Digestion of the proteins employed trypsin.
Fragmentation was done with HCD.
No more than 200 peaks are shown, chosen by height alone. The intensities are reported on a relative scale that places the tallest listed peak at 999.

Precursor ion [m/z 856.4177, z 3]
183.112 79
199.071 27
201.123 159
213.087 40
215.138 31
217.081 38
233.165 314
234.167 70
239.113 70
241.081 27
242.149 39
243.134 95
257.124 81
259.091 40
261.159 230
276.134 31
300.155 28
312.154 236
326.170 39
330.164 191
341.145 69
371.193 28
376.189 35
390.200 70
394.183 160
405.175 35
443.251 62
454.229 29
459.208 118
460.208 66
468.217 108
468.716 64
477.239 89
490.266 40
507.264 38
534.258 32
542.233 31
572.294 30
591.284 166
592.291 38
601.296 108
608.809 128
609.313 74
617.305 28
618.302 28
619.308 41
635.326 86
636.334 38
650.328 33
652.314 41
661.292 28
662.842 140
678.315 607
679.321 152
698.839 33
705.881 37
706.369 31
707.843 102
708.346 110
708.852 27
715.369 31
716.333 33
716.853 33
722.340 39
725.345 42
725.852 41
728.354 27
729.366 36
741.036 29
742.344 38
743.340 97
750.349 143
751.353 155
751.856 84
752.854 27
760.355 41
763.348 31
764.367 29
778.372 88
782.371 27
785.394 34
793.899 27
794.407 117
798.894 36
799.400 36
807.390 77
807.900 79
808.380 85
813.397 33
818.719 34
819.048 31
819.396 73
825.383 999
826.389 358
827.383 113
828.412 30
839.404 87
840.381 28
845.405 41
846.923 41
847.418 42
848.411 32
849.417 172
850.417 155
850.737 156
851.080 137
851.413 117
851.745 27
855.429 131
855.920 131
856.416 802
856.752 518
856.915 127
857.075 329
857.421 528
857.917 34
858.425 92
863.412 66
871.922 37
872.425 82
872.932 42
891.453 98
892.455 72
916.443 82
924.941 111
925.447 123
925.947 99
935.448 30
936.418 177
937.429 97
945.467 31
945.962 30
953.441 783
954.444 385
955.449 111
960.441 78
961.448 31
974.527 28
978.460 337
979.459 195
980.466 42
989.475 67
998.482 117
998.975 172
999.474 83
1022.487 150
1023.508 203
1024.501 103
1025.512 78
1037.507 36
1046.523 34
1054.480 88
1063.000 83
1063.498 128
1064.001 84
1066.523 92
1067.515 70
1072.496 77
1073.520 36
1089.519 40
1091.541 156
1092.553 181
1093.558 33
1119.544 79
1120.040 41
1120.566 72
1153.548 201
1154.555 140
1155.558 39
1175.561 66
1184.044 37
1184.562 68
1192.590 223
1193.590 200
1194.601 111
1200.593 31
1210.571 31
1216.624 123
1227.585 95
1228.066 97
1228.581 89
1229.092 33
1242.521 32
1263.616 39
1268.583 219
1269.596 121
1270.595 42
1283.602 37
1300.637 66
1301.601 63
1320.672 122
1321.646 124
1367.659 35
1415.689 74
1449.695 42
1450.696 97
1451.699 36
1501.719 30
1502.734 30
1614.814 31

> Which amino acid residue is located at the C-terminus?
R = arginine.

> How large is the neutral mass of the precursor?
Multiplying (m/z − 1.00728) by 3 gives a neutral mass of 2566.231 Da.

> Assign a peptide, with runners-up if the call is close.
ISELEFHTDKVDSIQFSNTSNR
Confidence: 0.99

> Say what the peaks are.
376.189: y3, 477.239: y4, 591.284: y5, 678.315: y6, 825.383: y7, 953.441: y8, 1066.523: y9, 1153.548: y10, 1268.583: y11, 1367.659: y12, 924.941: y16 2+, 998.482: y17 2+, 1063.000: y18 2+, 1119.544: y19 2+, 1227.585: y21 2+, 818.719: y21 3+, 201.123: b2, 330.164: b3, 443.251: b4, 572.294: b5, 1072.496: b9, 1200.593: b10, 650.328: b11 2+, 707.843: b12 2+, 1501.719: b13, 751.353: b13 2+, 1614.814: b14, 871.922: b15 2+, 945.467: b16 2+, 661.292: y6-NH3, 936.418: y8-NH3, 468.217: y8-H2O 2+, 989.475: y17-H2O 2+, 1175.561: y20-NH3 2+, 183.112: b2-H2O, 312.154: b3-H2O, 1054.480: b9-H2O, 698.839: b12-H2O 2+, 798.894: b14-H2O 2+, 863.412: b15-NH3 2+, 850.737: precursor-NH3 3+, 856.416: precursor 3+, 199.071: int(SE-H2O), 215.138: int(EL-CO), 217.081: int(SE), 239.113: int(HT), 242.149: int(IQ), 243.134: int(EL), 276.134: int(QF), 390.200: int(LEF), 459.208: int(SELE), 460.208: int(SELE) 13C, 468.716: y8-H2O 2+ 13C, 592.291: y5 13C, 679.321: y6 13C, 708.346: b12 2+ 13C, 708.852: b12 2+ 13C2, 751.856: b13 2+ 13C, 799.400: b14-H2O 2+ 13C, 819.048: y21 3+ 13C, 826.389: y7 13C, 856.752: precursor 3+ 13C, 925.447: y16 2+ 13C, 925.947: y16 2+ 13C2, 937.429: y8-NH3 13C, 945.962: b16 2+ 13C, 954.444: y8 13C, 955.449: y8 13C2, 998.975: y17 2+ 13C, 999.474: y17 2+ 13C2, 1063.498: y18 2+ 13C, 1064.001: y18 2+ 13C2, 1120.040: y19 2+ 13C, 1154.555: y10 13C, 1155.558: y10 13C2, 1269.596: y11 13C, 1270.595: y11 13C2, 1502.734: b13 13C